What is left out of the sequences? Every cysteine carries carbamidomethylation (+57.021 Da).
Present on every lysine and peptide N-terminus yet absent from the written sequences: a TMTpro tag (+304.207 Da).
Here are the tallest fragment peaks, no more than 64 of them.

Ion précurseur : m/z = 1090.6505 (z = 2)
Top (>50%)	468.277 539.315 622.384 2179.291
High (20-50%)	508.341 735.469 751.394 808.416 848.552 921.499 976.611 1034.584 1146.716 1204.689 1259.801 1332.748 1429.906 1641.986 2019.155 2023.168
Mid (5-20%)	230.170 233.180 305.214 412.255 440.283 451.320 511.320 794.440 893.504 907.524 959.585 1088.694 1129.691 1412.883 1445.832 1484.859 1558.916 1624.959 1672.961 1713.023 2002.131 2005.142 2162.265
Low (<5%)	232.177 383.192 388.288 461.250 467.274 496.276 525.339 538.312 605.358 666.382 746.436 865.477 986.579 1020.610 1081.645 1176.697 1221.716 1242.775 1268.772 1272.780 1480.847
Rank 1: YAPDGIIGLQLINGK
Est. probability: 99%
Mods: only the fixed ones; Molecular formula: C88[13C]14H168N20[15N]4O27; Calculated mass: 2179.2862 Da; Precursor error: +0.1 ppm; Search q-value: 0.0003
Assigned peaks: whole tag = 305.214, int PDGI = 383.192, int IGLQ = 412.255, a1 = 440.283, y1 = 451.320, b1 = 468.277, int PDGII = 496.276, y2 = 508.341, a2 = 511.320, b2 = 539.315, y3-NH3 = 605.358, y3 = 622.384, y4 = 735.469, b4 = 751.394, b5 = 808.416, y5 = 848.552, a6 = 893.504, b6 = 921.499, y6-NH3 = 959.585, y6 = 976.611, b7 = 1034.584, precursor-H2O 2+ = 1081.645, y8-NH3 = 1129.691, y8 = 1146.716, a9 = 1176.697, b9 = 1204.689, y9-NH3 = 1242.775, y9 = 1259.801, b10 = 1332.748, y11-NH3 = 1412.883, y11 = 1429.906, b11 = 1445.832, b12 = 1558.916, y13-NH3 = 1624.959, y13 = 1641.986, b13 = 1672.961, y14 = 1713.023

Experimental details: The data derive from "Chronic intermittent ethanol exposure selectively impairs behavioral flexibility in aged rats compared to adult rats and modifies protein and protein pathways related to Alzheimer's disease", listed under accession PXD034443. organism=Rattus norvegicus. Protease for the digest: trypsin. Acquisition instrument: Q Exactive HF.